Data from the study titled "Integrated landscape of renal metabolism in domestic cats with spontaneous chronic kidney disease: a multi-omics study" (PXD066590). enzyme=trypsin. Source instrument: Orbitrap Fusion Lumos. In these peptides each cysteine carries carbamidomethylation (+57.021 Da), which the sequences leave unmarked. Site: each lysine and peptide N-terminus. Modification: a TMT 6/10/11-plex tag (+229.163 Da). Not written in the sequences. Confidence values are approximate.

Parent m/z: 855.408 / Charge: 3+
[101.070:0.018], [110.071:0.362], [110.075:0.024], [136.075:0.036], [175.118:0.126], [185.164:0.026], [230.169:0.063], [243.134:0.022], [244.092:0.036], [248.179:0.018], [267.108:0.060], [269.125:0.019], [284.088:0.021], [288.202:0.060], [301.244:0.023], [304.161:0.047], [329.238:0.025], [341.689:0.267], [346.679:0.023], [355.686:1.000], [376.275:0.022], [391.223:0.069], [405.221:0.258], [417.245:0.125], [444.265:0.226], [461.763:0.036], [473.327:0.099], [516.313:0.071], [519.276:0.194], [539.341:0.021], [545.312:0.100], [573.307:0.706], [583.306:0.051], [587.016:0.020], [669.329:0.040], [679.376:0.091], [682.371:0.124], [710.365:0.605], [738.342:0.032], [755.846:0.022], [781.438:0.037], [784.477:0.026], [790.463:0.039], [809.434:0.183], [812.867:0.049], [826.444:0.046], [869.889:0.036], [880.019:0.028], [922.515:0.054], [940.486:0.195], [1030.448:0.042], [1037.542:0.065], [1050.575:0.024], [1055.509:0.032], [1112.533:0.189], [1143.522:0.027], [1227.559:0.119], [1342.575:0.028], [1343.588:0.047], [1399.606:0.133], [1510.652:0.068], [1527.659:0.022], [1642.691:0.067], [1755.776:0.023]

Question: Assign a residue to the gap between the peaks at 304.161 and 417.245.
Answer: The residue matching the gap of 113.084 is leucine or isoleucine (L/I), residue mass 113.084.

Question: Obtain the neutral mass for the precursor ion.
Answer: It is 2563.202 Da, since (m/z − 1.00728) × 3 gives that value.

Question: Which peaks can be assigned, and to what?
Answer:
- 175.118: y1
- 304.161: y2
- 417.245: y3
- 516.313: y4
- 679.376: y5
- 826.444: y6
- 940.486: y7
- 1055.509: y8
- 1112.533: y9
- 1227.559: y10
- 1399.606: y12
- 1527.659: y13
- 1642.691: y14
- 1755.776: y15
- 329.238: b1
- 444.265: b2
- 573.307: b3
- 710.365: b4
- 355.686: b4++
- 809.434: b5
- 405.221: b5++
- 922.515: b6
- 461.763: b6++
- 1037.542: b7
- 519.276: b7++
- 583.306: b8++
- 669.329: b10++
- 812.867: b13++
- 869.889: b14++
- 1510.652: y13-NH3
- 346.679: b4-H2O++
- 301.244: a1
- 545.312: a3
- 682.371: a4
- 781.438: a5
- 243.134: int(IE)
- 244.092: int(DQ)
- 267.108: int(EH)
- 101.070: immonium Q
- 110.071: immonium H
- 136.075: immonium Y
- 230.169: cleaved tag

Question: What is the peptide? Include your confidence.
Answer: VDEHVIDQGDDGDNFYVIER - 0.99